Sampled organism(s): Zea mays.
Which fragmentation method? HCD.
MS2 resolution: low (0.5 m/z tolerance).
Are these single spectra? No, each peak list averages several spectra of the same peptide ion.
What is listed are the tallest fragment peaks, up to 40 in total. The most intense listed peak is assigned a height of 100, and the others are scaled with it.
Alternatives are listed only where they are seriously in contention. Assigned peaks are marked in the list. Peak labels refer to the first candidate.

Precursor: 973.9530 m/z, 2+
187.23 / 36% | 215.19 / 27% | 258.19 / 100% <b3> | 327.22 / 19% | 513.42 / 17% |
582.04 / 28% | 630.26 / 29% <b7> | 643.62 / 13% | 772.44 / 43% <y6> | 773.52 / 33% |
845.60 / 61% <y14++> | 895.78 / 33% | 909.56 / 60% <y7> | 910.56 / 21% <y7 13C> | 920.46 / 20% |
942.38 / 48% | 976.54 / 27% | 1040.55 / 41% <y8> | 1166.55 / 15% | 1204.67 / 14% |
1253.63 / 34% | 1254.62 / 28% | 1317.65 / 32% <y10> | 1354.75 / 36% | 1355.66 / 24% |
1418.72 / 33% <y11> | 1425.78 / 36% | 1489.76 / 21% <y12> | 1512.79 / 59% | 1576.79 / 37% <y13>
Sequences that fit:
- GVTLSATNYMHDYM[Oxidation]VTK, firm, 99%
Mods: oxidation on M14; Elemental formula: C84H131N21O28S2; Order taken from the database: G1-T3, N8-Y9, D12-K17